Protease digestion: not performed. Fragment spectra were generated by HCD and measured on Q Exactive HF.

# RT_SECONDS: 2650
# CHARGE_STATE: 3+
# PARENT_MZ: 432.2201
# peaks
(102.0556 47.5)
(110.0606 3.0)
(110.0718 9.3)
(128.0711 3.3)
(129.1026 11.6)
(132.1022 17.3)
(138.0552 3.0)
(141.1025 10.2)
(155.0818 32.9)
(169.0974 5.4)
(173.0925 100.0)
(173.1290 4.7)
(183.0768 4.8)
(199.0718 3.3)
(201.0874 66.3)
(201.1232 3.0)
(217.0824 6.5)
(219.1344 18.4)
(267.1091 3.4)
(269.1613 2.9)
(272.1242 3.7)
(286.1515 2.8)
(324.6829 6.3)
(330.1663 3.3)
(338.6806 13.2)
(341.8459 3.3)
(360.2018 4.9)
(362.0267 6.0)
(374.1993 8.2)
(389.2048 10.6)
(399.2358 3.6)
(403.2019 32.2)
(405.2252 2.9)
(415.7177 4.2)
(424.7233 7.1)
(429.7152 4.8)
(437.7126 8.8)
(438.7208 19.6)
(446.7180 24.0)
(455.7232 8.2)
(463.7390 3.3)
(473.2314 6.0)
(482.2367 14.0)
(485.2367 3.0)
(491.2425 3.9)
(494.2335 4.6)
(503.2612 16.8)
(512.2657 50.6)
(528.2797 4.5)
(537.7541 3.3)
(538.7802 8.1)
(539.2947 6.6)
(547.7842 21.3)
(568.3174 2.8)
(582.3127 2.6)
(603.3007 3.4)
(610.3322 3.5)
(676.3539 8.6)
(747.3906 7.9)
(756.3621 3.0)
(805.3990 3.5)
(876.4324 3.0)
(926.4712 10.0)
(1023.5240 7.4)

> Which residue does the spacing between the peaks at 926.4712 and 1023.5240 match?
The distance between the peaks is 97.0528, which fits the residue mass of proline (P), 97.0528.

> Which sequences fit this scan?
{"AEAPGIRDHESL": "confident"}

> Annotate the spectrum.
132.1022	y1
219.1344	y2
485.2367	y4
756.3621	y6
926.4712	y8
463.7390	y8^2+
1023.5240	y9
512.2657	y9^2+
341.8459	y9^3+
547.7842	y10^2+
201.0874	b2
272.1242	b3
201.1232	y2-H2O
330.1663	y3-H2O
503.2612	y9-H2O^2+
538.7802	y10-H2O^2+
603.3007	y11-H2O^2+
183.0768	b2-H2O
173.0925	a2
141.1025	int. AP-CO
155.0818	int. PG
169.0974	int. AP
199.0718	int. ES-H2O
217.0824	int. ES
267.1091	int. HE
539.2947	int. PGIRD
676.3539	int. PGIRDH
102.0556	immonium E
110.0718	immonium H